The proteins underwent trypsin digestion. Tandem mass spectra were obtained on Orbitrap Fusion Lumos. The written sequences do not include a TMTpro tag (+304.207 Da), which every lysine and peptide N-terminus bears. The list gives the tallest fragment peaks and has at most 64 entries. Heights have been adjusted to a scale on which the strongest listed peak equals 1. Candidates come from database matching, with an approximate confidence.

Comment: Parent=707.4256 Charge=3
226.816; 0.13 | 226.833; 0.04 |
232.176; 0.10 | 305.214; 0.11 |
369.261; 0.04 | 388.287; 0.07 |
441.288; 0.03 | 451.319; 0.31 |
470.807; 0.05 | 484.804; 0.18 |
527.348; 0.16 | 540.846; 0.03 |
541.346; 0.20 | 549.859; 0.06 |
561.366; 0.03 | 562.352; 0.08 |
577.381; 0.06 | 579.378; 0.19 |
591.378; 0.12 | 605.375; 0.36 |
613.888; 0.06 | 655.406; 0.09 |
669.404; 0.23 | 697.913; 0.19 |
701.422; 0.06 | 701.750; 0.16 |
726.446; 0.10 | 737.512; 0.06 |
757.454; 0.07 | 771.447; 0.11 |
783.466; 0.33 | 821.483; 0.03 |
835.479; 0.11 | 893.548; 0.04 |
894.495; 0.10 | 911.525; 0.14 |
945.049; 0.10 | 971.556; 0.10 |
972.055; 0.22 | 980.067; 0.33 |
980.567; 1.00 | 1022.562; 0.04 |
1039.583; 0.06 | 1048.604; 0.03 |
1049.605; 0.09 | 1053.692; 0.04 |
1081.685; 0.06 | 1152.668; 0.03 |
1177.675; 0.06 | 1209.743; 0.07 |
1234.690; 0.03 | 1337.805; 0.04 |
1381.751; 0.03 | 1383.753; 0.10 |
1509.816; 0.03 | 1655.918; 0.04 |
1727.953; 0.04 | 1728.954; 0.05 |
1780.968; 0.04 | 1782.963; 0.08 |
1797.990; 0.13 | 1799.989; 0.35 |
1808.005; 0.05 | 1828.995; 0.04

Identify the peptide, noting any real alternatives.
- KGSSLQQGFQK - confident, 99%

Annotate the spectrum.
cleaved tag 305.214
b1++ 369.261
b3++ 441.288
y1+ 451.319
b4++ 484.804
b5++ 541.346
y2-H2O+ 561.366
y2-NH3+ 562.352
y2+ 579.378
b6++ 605.375
b7++ 669.404
b8++ 697.913
p-H2O+++ 701.422
p-NH3+++ 701.750
y3+ 726.446
b1+ 737.512
b9++ 771.447
y4+ 783.466
b10++ 835.479
y5-NH3+ 894.495
y5+ 911.525
y6-NH3+ 1022.562
y6+ 1039.583
a5+ 1053.692
b5+ 1081.685
y7+ 1152.668
b6+ 1209.743
b7+ 1337.805
y10+ 1383.753

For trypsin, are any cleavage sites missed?
It contains 1, located after K1.

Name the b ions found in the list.
b1, b3, b4, b5, b6, b7, b8, b9 and b10.